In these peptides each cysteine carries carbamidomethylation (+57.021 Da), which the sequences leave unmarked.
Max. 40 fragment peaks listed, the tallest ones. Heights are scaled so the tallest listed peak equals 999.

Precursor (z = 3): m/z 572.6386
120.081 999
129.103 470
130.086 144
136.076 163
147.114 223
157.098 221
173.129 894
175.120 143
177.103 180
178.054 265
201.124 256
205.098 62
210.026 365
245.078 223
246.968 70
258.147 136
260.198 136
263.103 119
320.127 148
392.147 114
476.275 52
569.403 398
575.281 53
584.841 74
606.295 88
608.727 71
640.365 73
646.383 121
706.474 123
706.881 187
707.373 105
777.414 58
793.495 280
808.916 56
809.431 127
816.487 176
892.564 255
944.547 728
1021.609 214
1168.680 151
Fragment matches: 147.114 = y1 +K | 260.198 = y2 +L | 569.403 = y5 +PVL | 706.474 = y6 +H | 793.495 = y7 +S | 892.564 = y8 +V | 1021.609 = y9 +E | 1168.680 = y10 +F | 584.841 = y10++ | 706.881 = y12++ +DE | 808.916 = y14++ +GF | 157.098 = b2 +VG | 130.086 = y1-NH3 | 640.365 = y11-H2O++ | 129.103 = a2 | 177.103 = internal GF-CO | 205.098 = internal GF | 245.078 = internal DE | 263.103 = internal FD | 320.127 = internal GFD | 392.147 = internal FDE | 120.081 = imm(F)
First choice: VGFDEFEVSHPVLLK, 99%
Modified residues: none
Theoretical neutral mass: 1714.8930 Da
Mass error: +0.6 ppm
Share of listed intensity explained: 56%
Cleavages seen: 11 of 14
Neutral mass: 1714.894 Da
Order not shown by the fragments: D4-E5, P11-L13

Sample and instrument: The proteins were cleaved with trypsin. Instrument: Q Exactive.